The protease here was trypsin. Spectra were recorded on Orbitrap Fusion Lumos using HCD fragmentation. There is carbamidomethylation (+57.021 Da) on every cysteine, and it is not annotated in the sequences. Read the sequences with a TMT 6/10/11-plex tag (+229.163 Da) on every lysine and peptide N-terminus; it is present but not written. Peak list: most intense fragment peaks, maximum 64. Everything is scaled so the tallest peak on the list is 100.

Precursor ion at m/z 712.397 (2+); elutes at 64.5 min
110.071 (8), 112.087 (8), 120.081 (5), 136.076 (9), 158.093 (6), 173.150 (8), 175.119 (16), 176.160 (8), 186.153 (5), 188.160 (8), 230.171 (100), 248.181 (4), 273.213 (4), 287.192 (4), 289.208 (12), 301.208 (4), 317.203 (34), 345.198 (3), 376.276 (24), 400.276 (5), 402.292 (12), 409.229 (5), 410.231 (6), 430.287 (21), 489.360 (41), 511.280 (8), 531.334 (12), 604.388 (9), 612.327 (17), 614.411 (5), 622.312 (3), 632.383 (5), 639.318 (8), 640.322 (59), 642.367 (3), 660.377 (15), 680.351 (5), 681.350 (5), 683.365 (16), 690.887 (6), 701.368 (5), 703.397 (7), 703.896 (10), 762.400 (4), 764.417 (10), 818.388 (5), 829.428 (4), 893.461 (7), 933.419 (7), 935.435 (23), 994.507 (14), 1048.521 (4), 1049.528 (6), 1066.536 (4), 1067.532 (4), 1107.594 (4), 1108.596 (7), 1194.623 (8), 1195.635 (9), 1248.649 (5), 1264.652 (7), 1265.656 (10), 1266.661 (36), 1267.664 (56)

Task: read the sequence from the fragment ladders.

For the precursor at m/z 712.397 in charge state 2+, the neutral mass is 1422.779 Da.

y ladder as read from the C-terminus, with water plus a proton (19.018) as the base:
y1 376.276: +357.258 = K(+229.16)
y2 489.360: +113.084 = L/I
y3 604.388: +115.028 = D
y4 764.417: +160.029 = C(+57.02)
y5 893.461: +129.044 = E
y6 994.507: +101.046 = T
y7 1107.594: +113.087 = L/I
From the final y ion to the full peptide (MH+): 316.19 = S with the terminal +229.16

b series (read from the N-terminus; start 1.007, a proton):
b1 317.203: +316.196 = S with the terminal +229.16
b2 430.287: +113.084 = L/I
b3 531.334: +101.047 = T
b4 660.377: +129.043 = E
b6 935.435: +275.058 = possibly C(+57.02) + D
b7 1048.521: +113.086 = L/I
Remaining mass between the last b ion and MH+ - H2O: 357.26 = K(+229.16)

Matched peptide: SITECDLK. Calculated mass: 1422.779 Da. Note that the steps do not separate L from I.

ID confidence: very strong, 99%
Fragment matches:
376.276	y_1+ +K
489.360	y_2+ +L
604.388	y_3+ +D
764.417	y_4+ +C
893.461	y_5+ +E
994.507	y_6+ +T
1107.594	y_7+ +I
317.203	b_1+ +S
430.287	b_2+ +I
531.334	b_3+ +T
660.377	b_4+ +E
935.435	b_6+ +CD
1048.521	b_7+ +L
642.367	b_4-H2O+
289.208	a_1+
402.292	a_2+
632.383	a_4+
703.397	p-H2O++
230.171	intact tag
703.896	p-H2O++ M+1